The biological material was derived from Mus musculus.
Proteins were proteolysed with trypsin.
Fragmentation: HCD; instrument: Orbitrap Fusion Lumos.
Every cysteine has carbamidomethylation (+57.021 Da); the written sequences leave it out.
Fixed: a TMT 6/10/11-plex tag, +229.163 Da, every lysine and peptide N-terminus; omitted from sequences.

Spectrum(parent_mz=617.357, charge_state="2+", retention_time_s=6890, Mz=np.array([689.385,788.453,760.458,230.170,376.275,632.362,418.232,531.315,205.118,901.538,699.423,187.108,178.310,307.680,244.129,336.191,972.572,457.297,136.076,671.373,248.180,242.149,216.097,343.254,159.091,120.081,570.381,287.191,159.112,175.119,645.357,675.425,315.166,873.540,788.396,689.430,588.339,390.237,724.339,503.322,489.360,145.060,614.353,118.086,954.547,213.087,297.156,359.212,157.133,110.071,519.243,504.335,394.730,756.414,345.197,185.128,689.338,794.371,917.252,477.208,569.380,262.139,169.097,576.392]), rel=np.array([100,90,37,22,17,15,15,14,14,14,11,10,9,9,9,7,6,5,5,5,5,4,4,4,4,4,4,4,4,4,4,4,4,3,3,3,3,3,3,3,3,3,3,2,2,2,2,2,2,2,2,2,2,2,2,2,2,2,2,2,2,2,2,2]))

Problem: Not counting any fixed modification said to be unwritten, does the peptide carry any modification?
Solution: No, none.

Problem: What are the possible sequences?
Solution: {"GMLTGVIAGSV": "very strong, 99%"}

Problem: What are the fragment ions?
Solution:
118.086 → y1
145.060 → internal-GS
157.133 → internal-IA-28
185.128 → internal-IA
187.108 → y2-18
205.118 → y2
216.097 → internal-AGS
230.170 → whole tag
242.149 → internal-IAG
244.129 → y3-18
262.139 → y3
287.191 → b1
315.166 → y4-18
390.237 → a2
418.232 → b2
503.322 → a3
531.315 → b3
614.353 → b4-18
632.362 → b4
671.373 → b5-18
689.385 → b5
760.458 → a6
788.453 → b6
873.540 → a7
901.538 → b7
972.572 → b8

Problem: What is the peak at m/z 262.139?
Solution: For m/z 262.139, the assignment is y3: the last 3 residues (GSV), charge 1+.

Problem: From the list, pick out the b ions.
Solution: b1, b2, b3, b4, b5, b6, b7 and b8.